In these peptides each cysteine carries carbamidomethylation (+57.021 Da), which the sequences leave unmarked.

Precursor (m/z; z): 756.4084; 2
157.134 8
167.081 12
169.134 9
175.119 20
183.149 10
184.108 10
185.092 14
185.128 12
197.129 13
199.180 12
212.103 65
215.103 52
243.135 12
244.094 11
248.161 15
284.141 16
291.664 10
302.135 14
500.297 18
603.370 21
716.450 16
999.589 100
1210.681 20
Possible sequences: {"VDSPNPWIELLTK": "99%"}
Modifications: none
Precursor error: -0.6 ppm
Share of listed intensity explained: 79%
Cleavages seen: 6 of 12
Measured neutral mass: 1510.802 Da
Residues the ladder does not order: V1-D2, P4-N5, P6-W7, E9-L11, T12-K13
Interpreted peaks:
ion	m/z
int(SP-H2O)	167.081
int(PN-CO)	184.108
int(SP)	185.092
int(PN)	212.103
b2	215.103
int(IE)	243.135
y2	248.161
int(PW)	284.141
b3	302.135
y8++	500.297
y5	603.370
y6	716.450
y8	999.589
y10	1210.681

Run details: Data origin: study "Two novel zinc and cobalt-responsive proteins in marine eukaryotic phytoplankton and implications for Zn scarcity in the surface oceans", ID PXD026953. The protease used was trypsin. The spectra were recorded on Q Exactive.